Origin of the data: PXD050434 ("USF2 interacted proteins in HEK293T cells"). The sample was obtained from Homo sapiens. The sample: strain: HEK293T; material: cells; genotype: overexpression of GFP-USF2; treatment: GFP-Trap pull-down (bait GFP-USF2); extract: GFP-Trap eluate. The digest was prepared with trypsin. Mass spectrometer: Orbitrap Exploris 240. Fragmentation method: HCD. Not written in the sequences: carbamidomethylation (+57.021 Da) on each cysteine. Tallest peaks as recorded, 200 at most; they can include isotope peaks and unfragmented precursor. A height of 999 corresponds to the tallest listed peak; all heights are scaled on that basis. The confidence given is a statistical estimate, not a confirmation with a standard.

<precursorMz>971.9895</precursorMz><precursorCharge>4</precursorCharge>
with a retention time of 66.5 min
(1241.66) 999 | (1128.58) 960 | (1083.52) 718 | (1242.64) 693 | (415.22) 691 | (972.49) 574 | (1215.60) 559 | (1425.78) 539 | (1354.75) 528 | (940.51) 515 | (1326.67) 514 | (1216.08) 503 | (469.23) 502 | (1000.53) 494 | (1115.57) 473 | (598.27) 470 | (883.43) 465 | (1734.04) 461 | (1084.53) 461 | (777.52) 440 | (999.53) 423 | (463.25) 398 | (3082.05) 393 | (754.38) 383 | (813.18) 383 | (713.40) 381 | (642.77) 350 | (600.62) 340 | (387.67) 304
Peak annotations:
463.25: y4
940.51: y8
1128.58: y10
1241.66: y11
1354.75: y12
1425.78: y13
713.40: y13 2+
999.53: y18 2+
1215.60: y22 2+
415.22: b4
754.38: b7
883.43: b8
1083.52: b10
598.27: int(PELEE)
1084.53: b10 M+1
Candidate: VSLDPELEEALTSASDTELCDLAAILGMHNLITNTK (good)
PTMs: only the fixed ones | Chemical formula: C165H274N42O61S2 | Calculated monoisotopic mass: 3883.9071 Da | Backbone bonds with an ion: 12 of 35 | Source protein: Tropomodulin-3 (TMOD3, Q9NYL9) | Location: 113-148 | Neutral mass: 3883.929 Da | Order taken from the database: V1-D4, P5-L7, E9-A10, L11-A14, S15-E18, L19-A23, G27-M28, H29-I32, T33-K36